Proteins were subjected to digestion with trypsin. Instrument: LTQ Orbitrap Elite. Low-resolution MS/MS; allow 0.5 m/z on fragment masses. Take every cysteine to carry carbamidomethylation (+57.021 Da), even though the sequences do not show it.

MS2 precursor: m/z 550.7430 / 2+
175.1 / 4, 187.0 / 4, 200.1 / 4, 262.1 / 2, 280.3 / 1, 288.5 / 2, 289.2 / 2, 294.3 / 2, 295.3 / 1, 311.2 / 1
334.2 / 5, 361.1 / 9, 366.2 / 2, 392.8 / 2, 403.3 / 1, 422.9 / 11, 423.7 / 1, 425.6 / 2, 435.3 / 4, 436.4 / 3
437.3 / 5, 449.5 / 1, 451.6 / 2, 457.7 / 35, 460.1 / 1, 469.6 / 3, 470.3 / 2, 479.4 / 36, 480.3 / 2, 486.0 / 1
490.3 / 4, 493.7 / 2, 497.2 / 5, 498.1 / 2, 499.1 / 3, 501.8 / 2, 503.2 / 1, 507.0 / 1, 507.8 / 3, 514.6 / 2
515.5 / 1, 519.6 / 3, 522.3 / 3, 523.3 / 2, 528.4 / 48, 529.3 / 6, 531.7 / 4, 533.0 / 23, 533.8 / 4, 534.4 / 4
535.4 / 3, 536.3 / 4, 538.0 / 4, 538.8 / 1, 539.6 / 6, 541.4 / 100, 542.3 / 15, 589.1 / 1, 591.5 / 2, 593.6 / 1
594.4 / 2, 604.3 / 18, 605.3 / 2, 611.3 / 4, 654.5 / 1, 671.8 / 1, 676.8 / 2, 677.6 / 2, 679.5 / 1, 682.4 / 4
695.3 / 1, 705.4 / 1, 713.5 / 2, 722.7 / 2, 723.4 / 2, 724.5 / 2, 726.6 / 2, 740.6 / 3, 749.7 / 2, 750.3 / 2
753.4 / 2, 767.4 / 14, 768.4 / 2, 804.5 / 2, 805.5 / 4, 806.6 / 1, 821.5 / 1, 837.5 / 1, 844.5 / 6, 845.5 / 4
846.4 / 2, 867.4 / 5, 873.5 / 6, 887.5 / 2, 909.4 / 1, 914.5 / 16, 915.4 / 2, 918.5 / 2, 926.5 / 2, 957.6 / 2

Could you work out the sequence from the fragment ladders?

At charge 2+, a precursor m/z of 550.7430 gives a neutral mass of 1099.471 Da.

y series, read from the C-terminus, starting from water plus a proton (19.018):
y1 175.1: +156.1 = R
y2 361.1: +186.0 = W
y3 490.3: +129.2 = E
y4 604.3: +114.0 = N
y5 767.4: +163.1 = Y
y6 914.5: +147.1 = F
Last y ion to whole peptide (MH+): 186.0 = possibly W, or A + D, or E + G, or S + V (order not shown)

b ions read from the N-terminal end; the starting point is a proton (1.007):
b? 187.0: +186.0 = possibly W, or A + D, or E + G, or S + V (order not shown)
b? 334.2: +147.2 = F
b? 497.2: +163.0 = Y
b? 611.3: +114.1 = N
Subtract the last b ion from the whole peptide (MH+, less water): 471.2 = residues not identified by this step

Result: <gap 186.0>FYNEWR, incomplete where a mass is shown.

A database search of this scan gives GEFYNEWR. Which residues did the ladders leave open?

186.0: GE, 186.064 by calculation
Whole peptide: calculated 1099.472 Da, measured 1099.471.

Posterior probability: 99%
Peaks accounted for: 541.4 is precursor-H2O++, 457.7 is y6++, 604.3 is y4, 914.5 is y6, 767.4 is y5, 361.1 is y2, 334.2 is b3, 497.2 is b4, 490.3 is y3, 175.1 is y1, 187.0 is b2, 611.3 is b5, 522.3 is y7++, 915.4 is y6 M+1, 605.3 is y4 M+1, 768.4 is y5 M+1